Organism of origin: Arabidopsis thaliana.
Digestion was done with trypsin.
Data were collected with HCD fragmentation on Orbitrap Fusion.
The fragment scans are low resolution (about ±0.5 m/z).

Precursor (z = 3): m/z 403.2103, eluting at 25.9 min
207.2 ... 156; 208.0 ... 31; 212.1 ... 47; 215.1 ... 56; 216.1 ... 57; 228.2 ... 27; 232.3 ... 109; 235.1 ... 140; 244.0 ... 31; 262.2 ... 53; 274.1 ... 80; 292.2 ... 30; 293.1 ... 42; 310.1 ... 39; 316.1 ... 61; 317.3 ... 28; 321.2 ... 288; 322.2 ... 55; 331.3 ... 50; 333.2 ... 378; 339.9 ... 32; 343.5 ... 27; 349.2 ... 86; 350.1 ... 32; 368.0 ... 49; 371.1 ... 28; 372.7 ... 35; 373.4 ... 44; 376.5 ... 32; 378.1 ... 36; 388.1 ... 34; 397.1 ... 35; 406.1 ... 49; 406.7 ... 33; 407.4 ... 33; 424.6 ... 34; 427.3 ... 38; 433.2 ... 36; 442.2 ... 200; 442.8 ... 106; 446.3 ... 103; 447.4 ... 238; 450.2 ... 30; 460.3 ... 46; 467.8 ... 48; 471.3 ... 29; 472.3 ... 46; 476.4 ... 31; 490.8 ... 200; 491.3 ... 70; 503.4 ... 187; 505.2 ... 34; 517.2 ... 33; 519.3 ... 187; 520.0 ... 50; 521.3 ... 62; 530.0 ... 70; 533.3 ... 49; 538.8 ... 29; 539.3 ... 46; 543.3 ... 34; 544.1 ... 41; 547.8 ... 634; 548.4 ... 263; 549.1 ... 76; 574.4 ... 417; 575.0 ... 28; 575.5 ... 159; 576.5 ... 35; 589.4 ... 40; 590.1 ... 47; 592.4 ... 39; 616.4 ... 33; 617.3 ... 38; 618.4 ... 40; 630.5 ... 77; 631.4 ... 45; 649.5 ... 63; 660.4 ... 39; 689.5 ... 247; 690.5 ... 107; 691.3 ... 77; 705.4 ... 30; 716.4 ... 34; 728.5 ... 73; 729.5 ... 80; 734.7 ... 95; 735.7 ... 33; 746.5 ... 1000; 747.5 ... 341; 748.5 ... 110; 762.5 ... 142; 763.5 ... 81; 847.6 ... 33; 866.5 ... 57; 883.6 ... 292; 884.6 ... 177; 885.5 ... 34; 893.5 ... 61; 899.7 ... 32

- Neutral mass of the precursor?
  The value is 1206.609 Da, the product of (m/z − 1.00728) and 3.

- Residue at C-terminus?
  It is arginine (R).

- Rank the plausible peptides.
  IGGPHGDAGLTGR
Assignment confidence: 0.99

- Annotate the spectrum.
  y2 232.3
y3 333.2
y4 446.3
y5 503.4
y6 574.4
y7 689.5
y8 746.5
y9 883.6
y9²⁺ 442.2
y10²⁺ 490.8
y12²⁺ 547.8
b3 228.2
b8 705.4
b9 762.5
b6 or y11²⁺ 519.3
y7 iso1 690.5
y8 iso1 747.5
b9 iso1 763.5
y9 iso1 884.6